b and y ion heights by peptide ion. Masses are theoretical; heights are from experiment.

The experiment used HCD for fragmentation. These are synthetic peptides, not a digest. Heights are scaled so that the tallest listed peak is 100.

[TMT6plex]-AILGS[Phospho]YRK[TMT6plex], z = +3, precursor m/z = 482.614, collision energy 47
266.692 (3) "y2++"
301.207 (100) "b1"
348.224 (9) "y3++"
376.276 (47) "y1"
414.291 (68) "b2"
527.375 (18) "b3"
584.397 (9) "b4"

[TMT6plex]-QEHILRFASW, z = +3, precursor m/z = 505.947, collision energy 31
120.081 (3) "Imm-F"
205.097 (31) "y1"
292.129 (16) "y2"
312.669 (58) "b3++"
358.229 (11) "b1"
369.211 (7) "b4++"
487.271 (58) "b2"
503.803 (17) "b6++"
515.285 (5) "y8++"
577.338 (17) "b7++"
612.856 (44) "b8++"
624.330 (62) "b3"
656.372 (61) "b9++"
666.336 (20) "y5"
737.414 (6) "b4"
779.420 (100) "y6"
892.504 (54) "y7"
1029.563 (3) "y8"

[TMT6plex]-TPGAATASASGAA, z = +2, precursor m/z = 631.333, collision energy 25
161.092 (35) "y2"
218.114 (15) "y3"
305.146 (55) "y4"
331.218 (40) "b1"
556.329 (25) "b4"
627.366 (65) "b5"
728.414 (45) "b6"
799.451 (100) "b7"
886.483 (40) "b8"
957.520 (95) "b9"
1044.552 (45) "b10"

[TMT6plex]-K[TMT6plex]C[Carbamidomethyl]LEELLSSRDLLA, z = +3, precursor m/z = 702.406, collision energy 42
203.139 (8) "y2"
294.218 (14) "b1++"
374.233 (32) "b2++"
430.775 (16) "b3++"
495.296 (51) "b4++"
559.818 (100) "b5++"
587.428 (7) "b1"
616.360 (69) "b6++"
672.902 (33) "b7++"
674.383 (10) "y6"
716.418 (11) "b8++"
759.934 (5) "b9++"
761.415 (24) "y7"
874.499 (19) "y8"
895.498 (3) "b11++"
987.583 (17) "y9"
989.585 (6) "b4"
1116.626 (13) "y10"
1118.628 (9) "b5"
1231.712 (3) "b6"
1245.668 (8) "y11"
1344.796 (2) "b7"
1358.753 (3) "y12"
1518.783 (5) "y13"

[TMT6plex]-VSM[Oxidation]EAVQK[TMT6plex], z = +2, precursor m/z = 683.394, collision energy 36
329.239 (100) "b1"
376.276 (62) "y1"
416.271 (33) "b2"
504.334 (72) "y2"
563.306 (7) "b3"
603.403 (37) "y3"
674.440 (48) "y4"
692.349 (13) "b4"
763.386 (17) "b5"
803.482 (29) "y5"
862.454 (14) "b6"
950.518 (5) "y6"
990.513 (11) "b7"
1037.550 (24) "y7"

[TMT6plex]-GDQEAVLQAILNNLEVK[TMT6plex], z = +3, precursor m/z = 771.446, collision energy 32
376.276 (52) "y1"
402.219 (3) "b2"
475.344 (48) "y2"
530.277 (2) "b3"
586.366 (6) "y8++"
604.387 (67) "y3"
659.320 (11) "b4"
717.471 (29) "y4"
730.357 (43) "b5"
829.425 (100) "b6"
831.514 (25) "y5"
942.509 (35) "b7"
945.557 (48) "y6"
1058.641 (31) "y7"
1070.568 (21) "b8"
1141.605 (30) "b9"
1171.725 (9) "y8"
1242.762 (5) "y9"
1254.689 (16) "b10"
1367.773 (5) "b11"
1370.820 (2) "y10"
1481.816 (1) "b12"

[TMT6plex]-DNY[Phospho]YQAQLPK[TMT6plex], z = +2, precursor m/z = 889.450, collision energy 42
345.197 (35) "b1"
376.276 (28) "y1"
459.240 (27) "b2"
473.328 (100) "y2"
586.413 (10) "y3"
702.270 (21) "b3"
714.471 (2) "y4"
785.508 (3) "y5"
865.333 (12) "b4"
993.392 (17) "b5"
1064.429 (9) "b6"
1076.630 (1) "y7"
1192.487 (5) "b7"

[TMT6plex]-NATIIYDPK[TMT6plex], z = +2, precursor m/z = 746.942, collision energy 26
344.213 (2) "b1"
415.250 (3) "b2"
473.328 (100) "y2"
516.298 (4) "b3"
588.355 (3) "y3"
629.382 (6) "b4"
742.466 (7) "b5"
751.419 (5) "y4"
864.503 (5) "y5"
905.529 (3) "b6"
977.587 (3) "y6"
1020.556 (81) "b7"
1078.635 (3) "y7"
1149.672 (1) "y8"

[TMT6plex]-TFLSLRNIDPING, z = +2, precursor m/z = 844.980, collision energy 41
190.082 (12) "y2"
303.166 (4) "y3"
331.218 (38) "b1"
400.219 (9) "y4"
474.297 (23) "b6++"
478.286 (34) "b2"
531.319 (23) "b7++"
587.861 (14) "b8++"
591.370 (39) "b3"
645.374 (100) "b9++"
678.402 (49) "b4"
693.901 (8) "b10++"
791.486 (14) "b5"
1061.630 (18) "b7"
1098.590 (5) "y10"
1289.741 (5) "b9"
1358.743 (5) "y12"

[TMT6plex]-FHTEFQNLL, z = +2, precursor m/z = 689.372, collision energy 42
132.102 (2) "y1"
245.186 (5) "y2"
372.698 (100) "b4++"
377.239 (45) "b1"
446.232 (31) "b5++"
501.256 (7) "y8++"
510.261 (14) "b6++"
514.298 (64) "b2"
567.282 (2) "b7++"
615.345 (22) "b3"
744.388 (52) "b4"
891.456 (18) "b5"
1019.515 (5) "b6"
1133.558 (2) "b7"

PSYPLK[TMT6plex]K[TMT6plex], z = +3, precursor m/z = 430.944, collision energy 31
185.092 (14) "b2"
348.155 (2) "b3"
367.270 (6) "y2++"
376.276 (8) "y1"
423.812 (9) "y3++"
472.339 (100) "y4++"
553.871 (29) "y5++"
597.387 (43) "y6++"
943.670 (1) "y4"